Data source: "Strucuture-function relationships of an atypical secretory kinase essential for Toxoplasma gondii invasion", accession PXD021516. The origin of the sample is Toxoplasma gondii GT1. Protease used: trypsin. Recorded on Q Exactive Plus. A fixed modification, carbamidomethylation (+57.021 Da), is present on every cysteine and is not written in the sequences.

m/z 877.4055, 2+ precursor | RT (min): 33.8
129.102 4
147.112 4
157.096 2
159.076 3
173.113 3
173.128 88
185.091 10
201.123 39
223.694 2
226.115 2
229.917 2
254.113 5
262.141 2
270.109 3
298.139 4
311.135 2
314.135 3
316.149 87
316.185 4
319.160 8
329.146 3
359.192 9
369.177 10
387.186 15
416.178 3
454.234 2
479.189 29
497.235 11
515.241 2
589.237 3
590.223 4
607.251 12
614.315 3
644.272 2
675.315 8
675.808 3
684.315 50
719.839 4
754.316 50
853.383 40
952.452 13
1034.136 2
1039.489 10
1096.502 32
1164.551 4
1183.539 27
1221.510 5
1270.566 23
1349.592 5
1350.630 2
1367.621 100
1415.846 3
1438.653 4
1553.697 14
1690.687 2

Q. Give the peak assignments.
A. 147.112 [y1], 262.141 [y2], 319.160 [y3], 479.189 [y4], 607.251 [y5], 754.316 [y6], 853.383 [y7], 952.452 [y8], 1039.489 [y9], 1096.502 [y10], 1183.539 [y11], 1270.566 [y12], 1367.621 [y13], 684.315 [y13++], 1438.653 [y14], 719.839 [y14++], 1553.697 [y15], 201.123 [b2], 316.149 [b3], 387.186 [b4], 129.102 [y1-H2O], 589.237 [y5-H2O], 590.223 [y5-NH3], 675.315 [y13-H2O++], 675.808 [y13-NH3++], 298.139 [b3-H2O], 369.177 [b4-H2O], 173.128 [a2], 359.192 [a4], 157.096 [internal-PS-CO], 185.091 [internal-PS], 329.146 [internal-PSSG], 416.178 [internal-PSSGS], 515.241 [internal-PSSGSV]

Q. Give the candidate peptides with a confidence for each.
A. TVDAPSSGSVVFQCGDK (0.99)

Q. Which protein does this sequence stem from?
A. SAG-related sequence SRS34A (TGGT1_271050, A0A125YVU5), residues 44 to 60.